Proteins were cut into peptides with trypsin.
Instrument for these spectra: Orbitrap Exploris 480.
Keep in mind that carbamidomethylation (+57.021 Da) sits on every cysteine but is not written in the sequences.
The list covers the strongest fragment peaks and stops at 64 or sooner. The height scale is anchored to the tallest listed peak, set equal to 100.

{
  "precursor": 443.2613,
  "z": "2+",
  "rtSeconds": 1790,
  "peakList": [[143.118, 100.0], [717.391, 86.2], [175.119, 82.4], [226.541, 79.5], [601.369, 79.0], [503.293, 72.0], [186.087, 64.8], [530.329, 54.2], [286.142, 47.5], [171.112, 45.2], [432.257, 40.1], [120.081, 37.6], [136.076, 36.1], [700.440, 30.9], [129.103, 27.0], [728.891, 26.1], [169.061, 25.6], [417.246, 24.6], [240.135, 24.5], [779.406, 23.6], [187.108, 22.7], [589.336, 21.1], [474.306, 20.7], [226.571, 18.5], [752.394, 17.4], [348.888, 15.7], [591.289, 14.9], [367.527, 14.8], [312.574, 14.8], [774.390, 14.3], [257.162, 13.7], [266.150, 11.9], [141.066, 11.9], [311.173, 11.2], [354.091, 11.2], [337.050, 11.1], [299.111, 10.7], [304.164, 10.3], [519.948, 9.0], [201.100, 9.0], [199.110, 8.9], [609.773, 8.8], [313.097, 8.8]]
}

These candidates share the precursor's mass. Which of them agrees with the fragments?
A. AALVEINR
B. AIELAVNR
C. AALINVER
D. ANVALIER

ANVALIER, option D.

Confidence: firm
Explained peaks:
mz,ion
169.06,b2-17
175.12,y1
186.09,b2
257.16,a3
304.16,y2
417.25,y3
530.33,y4
601.37,y5
700.44,y6